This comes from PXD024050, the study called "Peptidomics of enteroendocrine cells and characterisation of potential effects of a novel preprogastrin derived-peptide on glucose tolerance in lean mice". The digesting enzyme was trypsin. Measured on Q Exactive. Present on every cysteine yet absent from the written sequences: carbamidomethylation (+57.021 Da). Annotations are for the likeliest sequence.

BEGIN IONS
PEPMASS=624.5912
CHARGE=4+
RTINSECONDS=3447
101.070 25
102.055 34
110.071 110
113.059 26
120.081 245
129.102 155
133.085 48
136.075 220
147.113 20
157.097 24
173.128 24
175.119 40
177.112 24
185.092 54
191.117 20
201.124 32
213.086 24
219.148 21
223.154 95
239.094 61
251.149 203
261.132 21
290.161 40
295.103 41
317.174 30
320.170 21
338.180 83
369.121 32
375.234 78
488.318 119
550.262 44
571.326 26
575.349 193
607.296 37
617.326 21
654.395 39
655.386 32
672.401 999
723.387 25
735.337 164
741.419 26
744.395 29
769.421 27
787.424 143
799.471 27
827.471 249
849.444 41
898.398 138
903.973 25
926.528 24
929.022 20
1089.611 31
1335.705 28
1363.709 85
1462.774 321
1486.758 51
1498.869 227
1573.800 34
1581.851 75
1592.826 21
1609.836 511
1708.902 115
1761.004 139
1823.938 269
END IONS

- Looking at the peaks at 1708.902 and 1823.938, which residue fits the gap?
  Peak-to-peak difference 115.036; matches aspartate (D), residue mass 115.027.

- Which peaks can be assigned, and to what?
  101.070,immonium Q
110.071,immonium H
120.081,immonium F
136.075,immonium Y
157.097,internal-SP-CO
173.128,internal-LS-CO
175.119,y1
185.092,internal-SP
201.124,internal-LS
213.086,internal-PD
223.154,a2
251.149,b2
320.170,b3-H2O
338.180,b3
375.234,y3
488.318,y4
550.262,b5
575.349,y5
654.395,y6-H2O
672.401,y6
723.387,b13-NH3(2+)
735.337,b7
741.419,y13-NH3(2+)
769.421,y7-H2O
787.424,y7
799.471,y14(2+)
898.398,b8
1335.705,a12
1363.709,b12
1462.774,b13
1498.869,y13
1581.851,a14
1592.826,b14-NH3
1609.836,b14
1708.902,b15
1761.004,y15
1823.938,b16

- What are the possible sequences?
  HLSPDGQYVPRIVFVDPSLTVR (99%)

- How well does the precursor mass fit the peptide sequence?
  We calculate m/z 624.5906, so the error is +1.0 ppm.

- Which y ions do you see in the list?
  y1, y3, y4, y5, y6, y7, y13, y14 and y15.

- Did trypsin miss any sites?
  missed=1; after R11.

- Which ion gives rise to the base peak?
  The ion observed at m/z 672.401 is y6. It represents the last 6 residues (PSLTVR), charge 1+.